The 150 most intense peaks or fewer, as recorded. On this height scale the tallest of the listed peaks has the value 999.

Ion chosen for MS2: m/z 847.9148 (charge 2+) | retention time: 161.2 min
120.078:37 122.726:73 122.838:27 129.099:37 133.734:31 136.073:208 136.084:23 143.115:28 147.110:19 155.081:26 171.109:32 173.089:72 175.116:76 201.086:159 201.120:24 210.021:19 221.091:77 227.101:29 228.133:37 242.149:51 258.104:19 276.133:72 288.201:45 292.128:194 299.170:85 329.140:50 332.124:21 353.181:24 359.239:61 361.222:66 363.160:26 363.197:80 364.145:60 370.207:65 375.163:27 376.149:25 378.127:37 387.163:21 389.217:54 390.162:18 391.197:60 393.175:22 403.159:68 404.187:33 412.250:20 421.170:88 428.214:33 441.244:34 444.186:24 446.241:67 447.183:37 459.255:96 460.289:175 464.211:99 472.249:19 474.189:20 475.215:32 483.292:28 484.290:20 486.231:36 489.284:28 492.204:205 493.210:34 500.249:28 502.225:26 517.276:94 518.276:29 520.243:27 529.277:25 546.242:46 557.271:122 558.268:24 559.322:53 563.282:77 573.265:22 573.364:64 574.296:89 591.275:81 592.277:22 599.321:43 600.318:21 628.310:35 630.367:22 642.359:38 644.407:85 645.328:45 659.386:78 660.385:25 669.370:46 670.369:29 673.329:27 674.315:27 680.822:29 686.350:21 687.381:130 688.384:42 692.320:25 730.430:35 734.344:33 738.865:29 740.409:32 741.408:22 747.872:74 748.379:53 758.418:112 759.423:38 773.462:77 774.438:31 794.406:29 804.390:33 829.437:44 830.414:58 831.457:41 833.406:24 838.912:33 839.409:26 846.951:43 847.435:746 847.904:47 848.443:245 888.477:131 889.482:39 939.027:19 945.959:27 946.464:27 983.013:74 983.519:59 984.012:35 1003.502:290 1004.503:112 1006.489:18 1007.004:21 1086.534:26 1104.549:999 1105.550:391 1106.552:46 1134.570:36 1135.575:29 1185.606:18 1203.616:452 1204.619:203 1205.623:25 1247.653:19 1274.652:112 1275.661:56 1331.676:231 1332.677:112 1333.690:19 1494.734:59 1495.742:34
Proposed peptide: AEYGAVTDDEAITALR
Conf.: firm, 99%
Other candidates: none found
Mods: none
Theoretical neutral mass: 1693.8159 Da
Share of listed intensity explained: 54%
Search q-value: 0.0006
Observed mass: 1693.815 Da
Peak identities:
mz,ion
1104.549,y10
1203.616,y11
1105.550,y10 M+1
1003.502,y9
1331.676,y13
136.073,imm Y
492.204,b5
1204.619,y11 M+1
292.128,internal-YGA
460.289,y4
201.086,b2
888.477,y8
1332.677,y13 M+1
1004.503,y9 M+1
1274.652,y12
464.211,a5
421.170,b4
644.407,y6
591.275,b6
563.282,a6
221.091,internal-YG
175.116,y1
747.872,y14(2+)
173.089,a2
403.159,b4-18
573.364,y5
359.239,y3
391.197,internal-YGAV
364.145,b3
1494.734,y14
1275.661,y12 M+1
748.379,y14(2+) M+1
1106.552,y10 M+2
288.201,y2
889.482,y8 M+1
228.133,internal-GAV
1495.742,y14 M+1
493.210,b5 M+1
838.912,p-18(2+)
738.865,y14-18(2+)
674.315,b7-18
1086.534,y10-18
839.409,p-18(2+) M+1
1205.623,y11 M+2
692.320,b7
592.277,b6 M+1
393.175,a4
573.265,b6-18
1333.690,y13 M+2
1185.606,y11-18

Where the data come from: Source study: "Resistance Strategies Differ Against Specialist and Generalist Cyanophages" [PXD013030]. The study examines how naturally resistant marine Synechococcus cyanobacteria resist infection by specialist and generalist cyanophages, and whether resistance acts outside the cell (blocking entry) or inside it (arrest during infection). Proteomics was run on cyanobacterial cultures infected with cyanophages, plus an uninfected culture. Conditions of this sample: organism: Synechococcus; treatment: cyanophage infection. Proteolytic enzyme: trypsin. Acquisition details: instrument Q Exactive, fragmentation HCD.